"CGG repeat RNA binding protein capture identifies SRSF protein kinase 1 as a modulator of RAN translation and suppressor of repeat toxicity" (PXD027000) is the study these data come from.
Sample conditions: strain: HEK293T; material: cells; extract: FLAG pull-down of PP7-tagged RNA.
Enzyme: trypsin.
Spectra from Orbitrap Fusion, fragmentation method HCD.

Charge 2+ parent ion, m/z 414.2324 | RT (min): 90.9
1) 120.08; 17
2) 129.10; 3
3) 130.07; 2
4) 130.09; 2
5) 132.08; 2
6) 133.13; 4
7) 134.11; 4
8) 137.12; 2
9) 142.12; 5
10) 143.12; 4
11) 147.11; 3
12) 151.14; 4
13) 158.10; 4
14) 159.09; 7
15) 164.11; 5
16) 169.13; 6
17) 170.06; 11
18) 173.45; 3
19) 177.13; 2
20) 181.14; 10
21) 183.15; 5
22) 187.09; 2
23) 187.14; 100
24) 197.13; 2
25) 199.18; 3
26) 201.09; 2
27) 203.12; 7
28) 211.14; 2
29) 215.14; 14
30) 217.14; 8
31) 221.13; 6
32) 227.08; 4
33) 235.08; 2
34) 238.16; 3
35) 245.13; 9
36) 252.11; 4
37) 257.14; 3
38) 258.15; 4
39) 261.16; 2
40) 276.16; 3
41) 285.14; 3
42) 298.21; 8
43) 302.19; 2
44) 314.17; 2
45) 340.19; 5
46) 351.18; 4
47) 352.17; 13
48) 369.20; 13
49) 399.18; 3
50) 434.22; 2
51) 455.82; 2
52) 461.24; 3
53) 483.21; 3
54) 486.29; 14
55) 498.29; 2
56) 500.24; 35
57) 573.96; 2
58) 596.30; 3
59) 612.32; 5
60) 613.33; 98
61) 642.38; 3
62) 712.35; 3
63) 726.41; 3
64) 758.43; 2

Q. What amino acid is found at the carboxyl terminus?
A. R, that is, arginine.

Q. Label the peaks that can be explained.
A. a2 at 187.14, y5 at 613.33, y4 at 500.24, b2 at 215.14, y3-NH3 at 352.17, y3 at 369.20, y1 at 181.14, int. LM at 245.13, int. LM-CO at 217.14, y2-NH3 at 221.13, y1-NH3 at 164.11, y6 at 726.41, y2 at 238.16, y5-NH3 at 596.30, b2-H2O at 197.13

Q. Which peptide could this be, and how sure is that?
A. TILMMGR[+6.0201]
Est. probability: 99%

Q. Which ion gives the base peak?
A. m/z 187.14 corresponds to a2, i.e. the first 2 residues (TI), charge 1+, minus CO.

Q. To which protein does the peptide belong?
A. Elongation factor 2 (EEF2, P13639), residues 450 to 456.